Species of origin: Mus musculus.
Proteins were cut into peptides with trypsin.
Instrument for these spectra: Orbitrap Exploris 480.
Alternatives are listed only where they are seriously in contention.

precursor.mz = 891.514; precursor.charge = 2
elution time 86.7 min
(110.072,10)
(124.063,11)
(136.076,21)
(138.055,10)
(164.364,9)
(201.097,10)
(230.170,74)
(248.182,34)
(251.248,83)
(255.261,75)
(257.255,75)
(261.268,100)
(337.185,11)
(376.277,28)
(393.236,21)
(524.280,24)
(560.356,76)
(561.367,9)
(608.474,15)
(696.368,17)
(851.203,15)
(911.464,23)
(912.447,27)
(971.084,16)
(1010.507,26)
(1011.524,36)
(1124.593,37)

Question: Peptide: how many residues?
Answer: 12 residues in total.

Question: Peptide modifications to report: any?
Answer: Yes. Modification(s): a TMT 6/10/11-plex tag on the N-terminus and a TMT 6/10/11-plex tag on K12.

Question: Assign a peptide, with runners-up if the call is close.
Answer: [TMT6plex]-YMATSQVLVPSK[TMT6plex]
Match confidence: 0.99

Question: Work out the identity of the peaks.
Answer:
mz,ion
136.076,Y immonium
230.170,cleaved tag
376.277,y1
393.236,b1
524.280,b2
560.356,y3
696.368,b4
911.464,b6
1010.507,b7

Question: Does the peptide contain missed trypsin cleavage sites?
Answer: No site was missed.

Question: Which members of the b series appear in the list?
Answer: b1, b2, b4, b6 and b7.

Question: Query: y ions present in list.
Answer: y1 and y3.